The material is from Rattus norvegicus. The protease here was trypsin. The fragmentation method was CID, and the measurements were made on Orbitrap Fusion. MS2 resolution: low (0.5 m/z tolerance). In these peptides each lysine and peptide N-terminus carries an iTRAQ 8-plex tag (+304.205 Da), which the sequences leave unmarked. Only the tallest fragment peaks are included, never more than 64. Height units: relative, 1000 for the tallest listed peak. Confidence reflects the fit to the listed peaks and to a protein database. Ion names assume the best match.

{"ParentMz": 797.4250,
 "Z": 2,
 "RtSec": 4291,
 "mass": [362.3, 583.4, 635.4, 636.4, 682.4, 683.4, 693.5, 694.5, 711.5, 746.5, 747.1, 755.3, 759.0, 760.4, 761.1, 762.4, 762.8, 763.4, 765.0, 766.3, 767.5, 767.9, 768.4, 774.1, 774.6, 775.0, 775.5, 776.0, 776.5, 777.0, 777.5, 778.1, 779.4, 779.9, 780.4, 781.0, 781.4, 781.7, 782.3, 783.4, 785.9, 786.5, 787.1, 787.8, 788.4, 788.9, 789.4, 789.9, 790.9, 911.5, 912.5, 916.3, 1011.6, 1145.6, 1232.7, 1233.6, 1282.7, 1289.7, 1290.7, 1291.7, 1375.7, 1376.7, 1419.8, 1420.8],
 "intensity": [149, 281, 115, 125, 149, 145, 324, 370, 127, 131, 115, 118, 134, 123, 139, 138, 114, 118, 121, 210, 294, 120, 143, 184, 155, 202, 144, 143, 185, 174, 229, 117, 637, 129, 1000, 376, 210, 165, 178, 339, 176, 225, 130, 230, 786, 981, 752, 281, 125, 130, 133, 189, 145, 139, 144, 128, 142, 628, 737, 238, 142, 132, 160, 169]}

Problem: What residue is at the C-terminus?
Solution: Arginine, R.

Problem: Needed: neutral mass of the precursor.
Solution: With 1.00728 as the proton mass, (m/z − 1.00728) × 2 = 1592.835 Da.

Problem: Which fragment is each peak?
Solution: y5 583.4 | y6 682.4 | y7 783.4 | y8 911.5 | y10 1145.6 | y11 1232.7 | b1 362.3 | b6 912.5 | b7 1011.6 | b10 1282.7 | b11 1419.8 | precursor-H2O++ 788.9 | y11 isotope 1233.6 | b11 isotope 1420.8

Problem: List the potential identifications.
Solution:
1. GSSFQTVSALHR 0.99